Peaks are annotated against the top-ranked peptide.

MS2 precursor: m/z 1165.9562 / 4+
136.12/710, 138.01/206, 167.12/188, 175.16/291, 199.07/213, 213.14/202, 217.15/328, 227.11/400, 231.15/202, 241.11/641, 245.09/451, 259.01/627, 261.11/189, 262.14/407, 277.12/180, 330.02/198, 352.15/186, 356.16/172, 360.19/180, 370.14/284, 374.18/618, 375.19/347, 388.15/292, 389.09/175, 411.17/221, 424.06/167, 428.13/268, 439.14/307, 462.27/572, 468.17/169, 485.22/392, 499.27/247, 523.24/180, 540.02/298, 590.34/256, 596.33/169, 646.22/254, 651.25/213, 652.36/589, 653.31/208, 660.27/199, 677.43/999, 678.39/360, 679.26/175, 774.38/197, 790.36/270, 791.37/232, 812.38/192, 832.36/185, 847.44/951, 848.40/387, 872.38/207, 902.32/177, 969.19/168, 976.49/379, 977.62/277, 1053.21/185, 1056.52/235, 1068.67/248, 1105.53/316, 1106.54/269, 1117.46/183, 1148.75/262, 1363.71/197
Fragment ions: no ion series assigned
Peptide call: unknown
Precursor neutral mass: 4659.796 Da

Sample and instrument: Taxonomy: Mus musculus. The instrument used was Orbitrap Fusion Lumos. Fragment masses are of low resolution, good to about 0.5 m/z.